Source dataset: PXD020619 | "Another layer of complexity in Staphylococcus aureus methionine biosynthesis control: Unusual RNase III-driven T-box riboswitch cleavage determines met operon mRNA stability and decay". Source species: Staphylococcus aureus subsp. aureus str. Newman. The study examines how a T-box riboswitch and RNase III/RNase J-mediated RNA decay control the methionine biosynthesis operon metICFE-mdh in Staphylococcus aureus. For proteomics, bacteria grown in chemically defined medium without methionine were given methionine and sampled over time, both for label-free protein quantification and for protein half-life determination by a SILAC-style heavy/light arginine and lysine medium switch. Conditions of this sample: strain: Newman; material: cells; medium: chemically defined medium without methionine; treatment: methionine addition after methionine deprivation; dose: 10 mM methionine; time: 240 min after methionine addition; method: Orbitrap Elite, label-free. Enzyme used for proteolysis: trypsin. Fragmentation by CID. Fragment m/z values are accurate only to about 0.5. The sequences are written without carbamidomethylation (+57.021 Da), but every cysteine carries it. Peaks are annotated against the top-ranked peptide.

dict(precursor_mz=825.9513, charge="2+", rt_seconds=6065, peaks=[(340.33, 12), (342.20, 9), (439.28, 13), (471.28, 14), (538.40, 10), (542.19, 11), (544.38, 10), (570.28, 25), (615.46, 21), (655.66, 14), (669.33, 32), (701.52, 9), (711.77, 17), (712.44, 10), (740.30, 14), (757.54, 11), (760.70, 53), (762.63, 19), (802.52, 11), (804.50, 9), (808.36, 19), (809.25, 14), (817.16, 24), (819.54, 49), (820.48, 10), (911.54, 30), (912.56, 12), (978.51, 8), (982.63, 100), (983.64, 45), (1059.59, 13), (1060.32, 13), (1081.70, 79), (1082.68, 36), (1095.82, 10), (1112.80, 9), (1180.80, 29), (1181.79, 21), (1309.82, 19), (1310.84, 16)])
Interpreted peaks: y8 (982.63); y9 (1081.70); y13 2+ (760.70); y7 (819.54); y8 M+1 (983.64); y9 M+1 (1082.68); b6 (669.33); y10 (1180.80); b5 (570.28); parent-H2O 2+ (817.16); y10 M+1 (1181.79); y5 (615.46); y11 (1309.82); y6 (762.63); y11 M+1 (1310.84); y11 2+ (655.66); b4 (471.28); y7-NH3 (802.52); y7 M+1 (820.48); y4 (544.38); a7 (804.50); b3 (342.20)
Call: MPIEVVYGFAQLKR
Chance of being right: 90%
Mods: none | Precursor mass error: -5.0 ppm | Share of listed intensity explained: 73% | Cleavages seen: 9 of 13 | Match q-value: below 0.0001 | Protein's organism: Staphylococcus aureus | Observed mass: 1649.888 Da